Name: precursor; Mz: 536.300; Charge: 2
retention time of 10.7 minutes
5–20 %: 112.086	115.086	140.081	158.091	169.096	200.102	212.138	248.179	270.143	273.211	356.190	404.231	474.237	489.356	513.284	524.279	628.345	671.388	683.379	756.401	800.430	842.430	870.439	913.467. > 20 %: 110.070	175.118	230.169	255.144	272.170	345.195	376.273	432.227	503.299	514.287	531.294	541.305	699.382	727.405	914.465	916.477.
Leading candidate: [TMT6plex]-DSVPATPR
Confidence in the match: 0.99
Chemical formula: C43[13C]4H79N12[15N]O15; Theoretical neutral mass: 1070.5923 Da; Share of listed intensity explained: 68%; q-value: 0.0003; Measured neutral mass: 1070.585 Da
Assignments:
  112.086 immonium R-NH3
  158.091 y1-NH3
  169.096 int. PA
  175.118 y1
  230.169 cleaved tag
  255.144 y2-NH3
  270.143 int. PAT
  272.170 y2
  345.195 b1
  356.190 y3-NH3
  404.231 a2
  432.227 b2
  503.299 a3
  513.284 b3-H2O
  524.279 y5-NH3
  531.294 b3
  541.305 y5
  628.345 b4
  671.388 a5
  699.382 b5
  727.405 y7
  800.430 b6

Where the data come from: They suggest casein labelled with tandem mass tags (TMT) and measured in four runs, possibly as a method or standard test. For digestion, trypsin was used. Tandem mass spectra were obtained by HCD.